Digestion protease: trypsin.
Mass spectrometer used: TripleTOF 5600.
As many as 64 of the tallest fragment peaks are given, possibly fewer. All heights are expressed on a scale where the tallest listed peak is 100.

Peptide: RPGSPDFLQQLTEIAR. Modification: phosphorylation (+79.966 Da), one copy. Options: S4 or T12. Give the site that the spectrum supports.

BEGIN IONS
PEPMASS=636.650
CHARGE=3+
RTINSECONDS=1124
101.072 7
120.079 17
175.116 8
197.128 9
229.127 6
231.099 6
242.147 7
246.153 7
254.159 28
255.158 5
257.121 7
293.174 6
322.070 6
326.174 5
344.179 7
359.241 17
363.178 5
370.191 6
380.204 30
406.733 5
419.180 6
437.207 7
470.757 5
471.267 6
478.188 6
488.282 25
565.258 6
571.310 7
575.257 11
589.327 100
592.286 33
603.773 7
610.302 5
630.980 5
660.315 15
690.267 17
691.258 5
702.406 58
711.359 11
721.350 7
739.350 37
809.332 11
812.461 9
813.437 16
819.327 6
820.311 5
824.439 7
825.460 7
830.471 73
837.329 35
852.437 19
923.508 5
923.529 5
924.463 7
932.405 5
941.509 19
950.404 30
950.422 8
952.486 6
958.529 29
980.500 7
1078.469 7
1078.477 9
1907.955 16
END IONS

The position is S4, as in RPGS(ph)PDFLQQLTEIAR. Checked against y5 at 589.327, y6 at 702.406 and y7 at 830.471: S4 fits, no fit for T12.

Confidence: 99%
Peak labels: 101.072 = immonium Q, 120.079 = immonium F, 175.116 = y1, 229.127 = y2-NH3, 231.099 = internal-TE, 242.147 = internal-LQ, 246.153 = y2, 254.159 = b2, 293.174 = b3-H2O, 344.179 = internal-LTE, 359.241 = y3, 380.204 = b4-H3PO4, 406.733 = y7-H2O^2, 470.757 = y8-H2O^2, 478.188 = b4, 488.282 = y4, 571.310 = y5-H2O, 589.327 = y5, 592.286 = b6-H3PO4, 603.773 = b10^2, 630.980 = p-NH3^3, 660.315 = b11^2, 690.267 = b6, 702.406 = y6, 739.350 = b7-H3PO4, 809.332 = a7, 812.461 = y7-H2O, 813.437 = y7-NH3, 819.327 = b7-H2O, 820.311 = b7-NH3, 830.471 = y7, 837.329 = b7, 852.437 = b8-H3PO4, 932.405 = b8-H2O, 941.509 = y8-NH3, 950.422 = b8, 958.529 = y8, 980.500 = b9-H3PO4, 1078.469 = b9